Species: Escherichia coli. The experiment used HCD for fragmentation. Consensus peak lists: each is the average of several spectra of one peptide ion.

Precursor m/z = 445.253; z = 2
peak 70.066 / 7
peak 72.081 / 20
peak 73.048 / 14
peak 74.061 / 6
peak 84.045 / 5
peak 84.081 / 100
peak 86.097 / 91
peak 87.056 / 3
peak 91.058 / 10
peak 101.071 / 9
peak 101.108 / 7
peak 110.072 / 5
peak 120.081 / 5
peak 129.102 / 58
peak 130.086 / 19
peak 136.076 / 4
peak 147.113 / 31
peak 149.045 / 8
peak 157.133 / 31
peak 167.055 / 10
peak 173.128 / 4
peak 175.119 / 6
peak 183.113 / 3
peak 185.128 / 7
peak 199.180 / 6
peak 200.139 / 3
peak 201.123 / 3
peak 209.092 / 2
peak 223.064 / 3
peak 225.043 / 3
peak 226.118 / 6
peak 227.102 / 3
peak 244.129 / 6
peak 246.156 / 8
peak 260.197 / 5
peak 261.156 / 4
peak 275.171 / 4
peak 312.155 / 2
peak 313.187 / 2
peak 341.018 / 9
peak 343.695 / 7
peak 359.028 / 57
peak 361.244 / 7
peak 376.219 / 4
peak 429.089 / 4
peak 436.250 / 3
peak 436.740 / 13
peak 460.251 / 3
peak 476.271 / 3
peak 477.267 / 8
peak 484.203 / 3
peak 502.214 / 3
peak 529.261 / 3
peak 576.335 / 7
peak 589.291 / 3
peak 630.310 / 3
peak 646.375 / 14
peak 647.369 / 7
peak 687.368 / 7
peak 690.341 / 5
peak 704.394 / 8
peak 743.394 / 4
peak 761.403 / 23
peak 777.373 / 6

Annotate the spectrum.
147.113 (y1 +K), 260.197 (y2 +L), 361.244 (y3 +T), 476.271 (y4 +D), 646.375 (y6 +GI), 761.403 (y7 +N(deam)), 244.129 (b2 +KN(deam)), 529.261 (b5 +GID), 630.310 (b6 +T), 743.394 (b7 +L), 129.102 (y1-H2O), 130.086 (y1-NH3), 226.118 (b2-H2O), 227.102 (b2-NH3), 101.108 (a1), 436.250 (p-H2O^2), 436.740 (p-NH3^2), 74.061 (imm(T)), 84.081 (imm(K-NH3)), 86.097 (imm(L/I)), 647.369 (y6 M+1)

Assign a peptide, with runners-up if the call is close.
  KN(deam)GIDTLK (prob. 0.99)

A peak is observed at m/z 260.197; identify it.
The signal at m/z 260.197 corresponds to y2, namely the last 2 residues (LK), charge 1+.

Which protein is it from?
Transcriptional regulatory protein CpxR (cpxR, P0AE88), residues 57 to 64.